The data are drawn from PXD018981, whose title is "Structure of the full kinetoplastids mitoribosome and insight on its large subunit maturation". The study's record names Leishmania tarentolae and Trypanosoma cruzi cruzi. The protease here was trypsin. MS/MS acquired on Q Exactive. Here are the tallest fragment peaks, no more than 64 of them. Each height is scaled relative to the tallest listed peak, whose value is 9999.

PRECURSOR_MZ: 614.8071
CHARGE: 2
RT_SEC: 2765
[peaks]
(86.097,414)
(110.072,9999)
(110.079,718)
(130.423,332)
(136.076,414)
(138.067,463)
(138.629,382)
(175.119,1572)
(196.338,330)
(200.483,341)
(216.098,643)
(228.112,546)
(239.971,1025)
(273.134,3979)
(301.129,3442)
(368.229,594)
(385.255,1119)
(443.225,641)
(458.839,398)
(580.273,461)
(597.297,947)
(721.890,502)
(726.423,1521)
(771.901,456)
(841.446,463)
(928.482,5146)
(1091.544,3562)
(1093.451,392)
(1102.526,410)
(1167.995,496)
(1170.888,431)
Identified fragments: [(175.12, "y1 +R"), (385.26, "y3 +PL"), (726.42, "y6 +NVQ"), (841.45, "y7 +D"), (928.48, "y8 +S"), (1091.54, "y9 +Y"), (301.13, "b2 +HY"), (368.23, "y3-NH3"), (273.13, "a2"), (86.10, "imm L/I"), (110.07, "imm H"), (136.08, "imm Y")]
Best match: HYSDNVQPLR
ID confidence: 0.99
Runners-up: none in contention
PTMs: none; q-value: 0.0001; Order not fixed by the main ion series: N5-Q7, P8-L9